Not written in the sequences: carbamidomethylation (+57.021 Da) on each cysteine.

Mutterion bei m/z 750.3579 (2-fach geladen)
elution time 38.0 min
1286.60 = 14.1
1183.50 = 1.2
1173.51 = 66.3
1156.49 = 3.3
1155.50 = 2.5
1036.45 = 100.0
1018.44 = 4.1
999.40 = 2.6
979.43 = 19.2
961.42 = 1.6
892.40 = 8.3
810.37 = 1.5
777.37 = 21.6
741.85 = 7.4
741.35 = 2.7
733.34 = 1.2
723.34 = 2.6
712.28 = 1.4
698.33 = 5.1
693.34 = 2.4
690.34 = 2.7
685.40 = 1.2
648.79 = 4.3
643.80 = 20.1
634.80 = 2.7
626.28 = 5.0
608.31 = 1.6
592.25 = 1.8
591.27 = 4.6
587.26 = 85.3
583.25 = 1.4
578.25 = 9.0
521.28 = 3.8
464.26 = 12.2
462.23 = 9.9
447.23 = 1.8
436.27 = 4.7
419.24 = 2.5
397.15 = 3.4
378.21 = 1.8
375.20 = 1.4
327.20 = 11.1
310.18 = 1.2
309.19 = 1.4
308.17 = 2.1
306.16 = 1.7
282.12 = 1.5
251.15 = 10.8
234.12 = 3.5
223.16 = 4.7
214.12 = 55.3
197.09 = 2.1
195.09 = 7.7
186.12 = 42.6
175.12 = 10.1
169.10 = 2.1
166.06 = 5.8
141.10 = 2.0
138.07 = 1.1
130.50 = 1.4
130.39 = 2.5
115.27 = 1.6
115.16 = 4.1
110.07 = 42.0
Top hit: NVIHGSDSVESAER
How sure: 99%
PTMs: none; Chemical formula: C60H98N20O25; Matched intensity: 92%; Cleavages seen: 12 of 13; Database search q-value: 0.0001; From protein: Nucleoside diphosphate kinase (ndk, A0A857DFB3); Position in protein: 112-125; Neutral mass: 1498.701 Da; Order taken from the database: A12-E13
Matched peaks:
y1: 175.12
y3: 375.20
y4: 462.23
y5: 591.27
y6: 690.34
y7: 777.37
y8: 892.40
y9: 979.43
y10: 1036.45
y11: 1173.51
y11(2+): 587.26
y12: 1286.60
y12(2+): 643.80
y13(2+): 693.34
b2: 214.12
b3: 327.20
b4: 464.26
b5: 521.28
b6: 608.31
b7: 723.34
b8: 810.37
y9-H2O: 961.42
y10-H2O: 1018.44
y11-H2O: 1155.50
y11-NH3: 1156.49
y11-H2O(2+): 578.25
y12-H2O(2+): 634.80
b2-NH3: 197.09
b3-H2O: 309.19
b3-NH3: 310.18
b4-NH3: 447.23
a2: 186.12
a4: 436.27
precursor-H2O(2+): 741.35
precursor-NH3(2+): 741.85
int(HG): 195.09
int(IH-CO): 223.16
int(IH): 251.15
int(HGS): 282.12
int(IHG): 308.17
int(HGSD): 397.15
imm. H: 110.07

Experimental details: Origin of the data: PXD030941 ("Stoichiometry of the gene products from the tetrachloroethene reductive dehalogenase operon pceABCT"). The analysed material came from Dehalobacter restrictus. Peptides were generated by digestion with trypsin. Setup: Orbitrap Exploris 480, HCD.